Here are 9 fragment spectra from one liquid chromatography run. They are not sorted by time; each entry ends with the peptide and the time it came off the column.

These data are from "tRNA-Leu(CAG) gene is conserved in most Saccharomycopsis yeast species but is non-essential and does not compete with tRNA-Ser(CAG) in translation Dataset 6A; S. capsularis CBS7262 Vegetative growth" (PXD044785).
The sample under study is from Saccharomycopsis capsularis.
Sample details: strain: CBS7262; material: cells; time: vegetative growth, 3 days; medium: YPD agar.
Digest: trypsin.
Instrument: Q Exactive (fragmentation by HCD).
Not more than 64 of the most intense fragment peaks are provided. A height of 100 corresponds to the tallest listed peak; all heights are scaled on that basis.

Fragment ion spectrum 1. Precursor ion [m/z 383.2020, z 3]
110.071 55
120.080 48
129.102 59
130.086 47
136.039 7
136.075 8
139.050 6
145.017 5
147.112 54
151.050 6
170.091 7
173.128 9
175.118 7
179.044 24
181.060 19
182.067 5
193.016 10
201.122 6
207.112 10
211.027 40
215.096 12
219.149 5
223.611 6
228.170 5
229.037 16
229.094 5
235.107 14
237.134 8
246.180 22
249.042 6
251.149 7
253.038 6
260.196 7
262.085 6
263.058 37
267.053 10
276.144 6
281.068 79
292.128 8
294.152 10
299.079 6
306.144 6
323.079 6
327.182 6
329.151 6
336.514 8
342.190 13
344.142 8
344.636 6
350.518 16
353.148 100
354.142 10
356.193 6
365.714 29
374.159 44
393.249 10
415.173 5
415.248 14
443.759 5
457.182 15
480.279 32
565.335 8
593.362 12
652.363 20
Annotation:
147.112 → y1 +K
246.180 → y2 +V
393.249 → y3 +F
480.279 → y4 +S
593.362 → y5 +I
365.714 → y6++ +H
415.248 → y7++ +V
443.759 → y8++ +G
262.085 → b2 +NM[Oxidation]
129.102 → y1-H2O
130.086 → y1-NH3
228.170 → y2-H2O
294.152 → int(GVH)
110.071 → Imm-H
120.080 → Imm-F
Candidate: NM[Oxidation]GVHISFVK - very high
RT: 53.1 min

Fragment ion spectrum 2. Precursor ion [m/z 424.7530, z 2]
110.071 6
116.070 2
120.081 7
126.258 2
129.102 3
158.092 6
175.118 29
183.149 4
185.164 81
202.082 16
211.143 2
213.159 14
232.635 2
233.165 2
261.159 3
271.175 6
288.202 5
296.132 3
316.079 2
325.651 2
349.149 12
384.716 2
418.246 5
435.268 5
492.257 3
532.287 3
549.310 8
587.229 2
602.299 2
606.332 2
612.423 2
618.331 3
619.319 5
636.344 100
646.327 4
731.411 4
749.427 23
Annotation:
175.118 → y1 +R
288.202 → y2 +L
435.268 → y3 +F
549.310 → y4 +N
636.344 → y5 +S
749.427 → y6 +L
213.159 → b2 +VL
158.092 → y1-NH3
271.175 → y2-NH3
418.246 → y3-NH3
532.287 → y4-NH3
618.331 → y5-H2O
619.319 → y5-NH3
731.411 → y6-H2O
185.164 → a2
202.082 → int(SN)
233.165 → int(FL-CO)
261.159 → int(FL)
349.149 → int(SNF)
120.081 → Imm-F
Candidate: VLSNFLR - very high
RT: 68.9 min

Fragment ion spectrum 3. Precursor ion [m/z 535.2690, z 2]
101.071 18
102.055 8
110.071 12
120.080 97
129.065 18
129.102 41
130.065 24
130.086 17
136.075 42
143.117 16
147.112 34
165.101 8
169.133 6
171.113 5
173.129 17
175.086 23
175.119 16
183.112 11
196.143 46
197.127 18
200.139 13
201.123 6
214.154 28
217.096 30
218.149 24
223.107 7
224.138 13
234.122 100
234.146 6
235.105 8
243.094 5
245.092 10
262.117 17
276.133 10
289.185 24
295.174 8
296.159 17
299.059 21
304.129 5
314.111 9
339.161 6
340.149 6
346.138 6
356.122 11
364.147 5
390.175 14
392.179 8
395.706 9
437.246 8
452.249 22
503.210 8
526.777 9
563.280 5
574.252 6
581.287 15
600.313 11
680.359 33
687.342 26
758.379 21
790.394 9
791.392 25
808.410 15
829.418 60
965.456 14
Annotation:
147.112 → y1 +K
218.149 → y2 +A
289.185 → y3 +A
452.249 → y4 +Y
581.287 → y5 +E
680.359 → y6 +V
808.410 → y7 +Q
262.117 → b2 +NF
390.175 → b3 +Q
129.102 → y1-H2O
130.086 → y1-NH3
200.139 → y2-H2O
201.123 → y2-NH3
563.280 → y5-H2O
791.392 → y7-NH3
395.706 → y7-H2O++
245.092 → b2-NH3
234.122 → a2
235.105 → int(YA)
276.133 → int(FQ)
346.138 → int(EYA-H2O)
364.147 → int(EYA)
392.179 → int(VEY)
101.071 → Imm-Q
102.055 → Imm-E
120.080 → Imm-F
136.075 → Imm-Y
Candidate: NFQVEYAAK - very high
Likely co-fragmented peptide: QIAASYVYR, 2+, precursor 535.78. Ions: y1 175.119, y3 437.246, y4 600.313, y5 687.342, y6 758.379, y7 829.418
RT: 51.7 min

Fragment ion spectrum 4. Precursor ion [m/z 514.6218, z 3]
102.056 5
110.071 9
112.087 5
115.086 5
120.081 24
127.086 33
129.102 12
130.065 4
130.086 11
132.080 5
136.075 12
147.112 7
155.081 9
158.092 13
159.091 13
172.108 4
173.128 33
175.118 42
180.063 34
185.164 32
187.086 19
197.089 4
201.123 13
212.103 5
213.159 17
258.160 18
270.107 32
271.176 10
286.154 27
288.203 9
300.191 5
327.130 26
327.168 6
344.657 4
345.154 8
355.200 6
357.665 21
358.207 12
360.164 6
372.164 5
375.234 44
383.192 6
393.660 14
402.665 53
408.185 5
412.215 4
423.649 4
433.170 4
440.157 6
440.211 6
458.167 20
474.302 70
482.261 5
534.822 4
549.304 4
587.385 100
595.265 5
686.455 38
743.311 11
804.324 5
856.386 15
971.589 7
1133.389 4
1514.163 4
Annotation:
175.118 → y1 +R
288.203 → y2 +L
375.234 → y3 +S
474.302 → y4 +V
587.385 → y5 +L
686.455 → y6 +V
971.589 → y9 +GDI
534.822 → y10++ +P
286.154 → b2 +VW
743.311 → b7
158.092 → y1-NH3
271.176 → y2-NH3
358.207 → y3-NH3
258.160 → a2
127.086 → int(GP-CO)
155.081 → int(GP)
173.128 → int(SL-CO)
185.164 → int(IV-CO)
201.123 → int(SL)
212.103 → int(GPG)
213.159 → int(IV)
270.107 → int(PGD)
300.191 → int(LVS)
327.130 → int(GPGD)
383.192 → int(PGDI)
482.261 → int(PGDIV)
112.087 → Imm-R-NH3
159.091 → Imm-W
Candidate: VWMGPGDIVLVSLR - very high
RT: 146.7 min

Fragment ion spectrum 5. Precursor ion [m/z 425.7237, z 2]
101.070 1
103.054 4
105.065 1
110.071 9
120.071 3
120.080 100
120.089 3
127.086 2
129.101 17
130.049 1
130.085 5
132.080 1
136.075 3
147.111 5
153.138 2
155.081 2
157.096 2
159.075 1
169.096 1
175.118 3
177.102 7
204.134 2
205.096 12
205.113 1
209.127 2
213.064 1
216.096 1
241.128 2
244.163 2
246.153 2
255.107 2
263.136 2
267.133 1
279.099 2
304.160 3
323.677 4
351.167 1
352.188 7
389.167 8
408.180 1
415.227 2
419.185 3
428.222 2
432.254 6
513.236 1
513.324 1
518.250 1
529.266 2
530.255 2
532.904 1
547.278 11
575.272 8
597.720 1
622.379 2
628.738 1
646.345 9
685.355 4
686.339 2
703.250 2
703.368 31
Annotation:
147.111 → y1 +K
432.254 → y3 +RE
547.278 → y4 +D
646.345 → y5 +V
323.677 → y5++
703.368 → y6 +G
352.188 → y6++
205.096 → b2 +FG
304.160 → b3 +V
419.185 → b4 +D
129.101 → y1-H2O
130.085 → y1-NH3
415.227 → y3-NH3
529.266 → y4-H2O
530.255 → y4-NH3
685.355 → y6-H2O
686.339 → y6-NH3
177.102 → a2
157.096 → int(GV)
428.222 → int(GVDR)
120.080 → Imm-F
Candidate: FGVDREK - very high
RT: 13.9 min

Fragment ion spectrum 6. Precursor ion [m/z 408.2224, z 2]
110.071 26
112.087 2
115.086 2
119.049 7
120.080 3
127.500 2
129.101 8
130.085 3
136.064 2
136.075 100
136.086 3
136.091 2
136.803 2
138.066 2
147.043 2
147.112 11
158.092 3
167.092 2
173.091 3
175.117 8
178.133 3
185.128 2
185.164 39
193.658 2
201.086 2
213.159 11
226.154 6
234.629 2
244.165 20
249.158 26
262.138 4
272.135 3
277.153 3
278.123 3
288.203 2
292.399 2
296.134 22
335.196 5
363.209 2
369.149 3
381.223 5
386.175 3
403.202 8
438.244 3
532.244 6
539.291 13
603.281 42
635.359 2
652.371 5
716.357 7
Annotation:
147.112 → y1 +K
244.165 → y2 +P
381.223 → y3 +H
438.244 → y4 +G
539.291 → y5 +T
652.371 → y6 +L
277.153 → b2 +YL
129.101 → y1-H2O
130.085 → y1-NH3
226.154 → y2-H2O
363.209 → y3-H2O
249.158 → a2
278.123 → int(TGH-H2O)
296.134 → int(TGH)
110.071 → Imm-H
136.075 → Imm-Y
Candidate: YLTGHPK - very high
RT: 8.1 min

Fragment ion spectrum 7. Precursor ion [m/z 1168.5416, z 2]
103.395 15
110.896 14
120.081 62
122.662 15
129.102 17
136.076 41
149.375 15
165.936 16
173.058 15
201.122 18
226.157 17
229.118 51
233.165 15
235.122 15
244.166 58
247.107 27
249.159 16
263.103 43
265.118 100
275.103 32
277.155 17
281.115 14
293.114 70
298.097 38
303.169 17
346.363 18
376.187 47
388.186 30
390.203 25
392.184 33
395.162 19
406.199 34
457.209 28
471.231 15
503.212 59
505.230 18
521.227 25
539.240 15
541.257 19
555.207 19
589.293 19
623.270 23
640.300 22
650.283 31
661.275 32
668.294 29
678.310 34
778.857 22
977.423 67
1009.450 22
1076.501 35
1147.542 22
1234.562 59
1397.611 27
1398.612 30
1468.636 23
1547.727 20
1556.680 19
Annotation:
244.166 → y2 +PK
541.257 → y4 +C[Carbamidomethyl]H
678.310 → y5 +H
977.423 → y8 +NQG
1076.501 → y9 +V
1147.542 → y10 +A
1234.562 → y11 +S
1397.611 → y12 +Y
293.114 → b2 +EY
406.199 → b3 +L
521.227 → b4 +D
668.294 → b5 +F
129.102 → y1-H2O
226.157 → y2-H2O
661.275 → y5-NH3
275.103 → b2-H2O
388.186 → b3-H2O
503.212 → b4-H2O
650.283 → b5-H2O
265.118 → a2
640.300 → a5
201.122 → int(LS)
229.118 → int(LD)
249.159 → int(YL-CO)
263.103 → int(DF)
277.155 → int(YL)
298.097 → int(HC[Carbamidomethyl])
376.187 → int(LDF)
392.184 → int(YLD)
120.081 → Imm-F
136.076 → Imm-Y
1398.612 → y12 iso1
Candidate: EYLDFLSAYSAVNQGHC[Carbamidomethyl]HPK - very high
RT: 110.8 min

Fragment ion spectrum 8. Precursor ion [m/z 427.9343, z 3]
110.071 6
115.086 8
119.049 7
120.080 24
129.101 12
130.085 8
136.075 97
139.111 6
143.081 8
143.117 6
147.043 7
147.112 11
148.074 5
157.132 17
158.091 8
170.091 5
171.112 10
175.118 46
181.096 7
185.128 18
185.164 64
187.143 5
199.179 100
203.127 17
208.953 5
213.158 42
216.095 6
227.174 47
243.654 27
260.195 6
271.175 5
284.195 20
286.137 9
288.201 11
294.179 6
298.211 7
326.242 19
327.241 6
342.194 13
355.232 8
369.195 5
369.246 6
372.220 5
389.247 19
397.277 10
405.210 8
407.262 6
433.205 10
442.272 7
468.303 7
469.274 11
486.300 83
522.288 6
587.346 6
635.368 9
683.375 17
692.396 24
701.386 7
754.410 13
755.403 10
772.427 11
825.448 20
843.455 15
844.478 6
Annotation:
175.118 → y1 +R
288.201 → y2 +L
389.247 → y3 +T
486.300 → y4 +P
243.654 → y4++
587.346 → y5 +T
294.179 → y5++
701.386 → y6 +N
772.427 → y7 +A
843.455 → y8 +A
227.174 → b2 +LI
326.242 → b3 +V
158.091 → y1-NH3
271.175 → y2-NH3
372.220 → y3-NH3
469.274 → y4-NH3
683.375 → y6-H2O
342.194 → y6-H2O++
754.410 → y7-H2O
755.403 → y7-NH3
825.448 → y8-H2O
199.179 → a2
115.086 → int(AA-CO)
143.081 → int(AA)
157.132 → int(LA-CO)
185.128 → int(LA)
185.164 → int(IV-CO)
213.158 → int(IV)
216.095 → int(NT)
284.195 → int(VLA)
355.232 → int(VLAA)
397.277 → int(IVLA)
Candidate: LIVLAANTPTLR - very high
RT: 92.0 min

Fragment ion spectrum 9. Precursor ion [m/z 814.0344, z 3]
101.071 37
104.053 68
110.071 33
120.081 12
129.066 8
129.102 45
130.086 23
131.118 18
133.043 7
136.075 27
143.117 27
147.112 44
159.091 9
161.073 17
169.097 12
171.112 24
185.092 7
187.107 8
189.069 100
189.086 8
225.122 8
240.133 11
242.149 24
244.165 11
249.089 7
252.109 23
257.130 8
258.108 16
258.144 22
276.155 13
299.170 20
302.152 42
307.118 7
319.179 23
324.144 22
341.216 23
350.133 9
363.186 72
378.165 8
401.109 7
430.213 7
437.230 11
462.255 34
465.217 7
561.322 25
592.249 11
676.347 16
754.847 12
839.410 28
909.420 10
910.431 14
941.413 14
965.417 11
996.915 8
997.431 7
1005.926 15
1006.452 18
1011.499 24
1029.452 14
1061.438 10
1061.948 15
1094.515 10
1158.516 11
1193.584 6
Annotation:
147.112 → y1 +K
276.155 → y2 +E
363.186 → y3 +S
462.255 → y4 +V
561.322 → y5 +V
676.347 → y6 +D
839.410 → y7 +Y
1011.499 → y9 +TA
1158.516 → y10 +M[Oxidation]
754.847 → y13++ +HNV
941.413 → y16++ +C[Carbamidomethyl]VN
189.069 → b2 +MG
302.152 → b3 +L
430.213 → b4 +Q
592.249 → b10++
129.102 → y1-H2O
130.086 → y1-NH3
258.144 → y2-H2O
909.420 → y16-CH4SO++
997.431 → y17-NH3++
161.073 → a2
143.117 → int(GL-CO)
169.097 → int(VS-H2O)
171.112 → int(GL)
187.107 → int(VS)
242.149 → int(LQ)
249.089 → int(M[Oxidation]T)
252.109 → int(NH)
258.108 → int(QE)
299.170 → int(GLQ)
350.133 → int(AYD)
378.165 → int(YDV)
465.217 → int(VNHN)
101.071 → Imm-Q
104.053 → Imm-M
110.071 → Imm-H
133.043 → Imm-C(cam)
136.075 → Imm-Y
Candidate: MGLQEC[Carbamidomethyl]VNHNVM[Oxidation]TAYDVVSEK - very high
RT: 113.0 min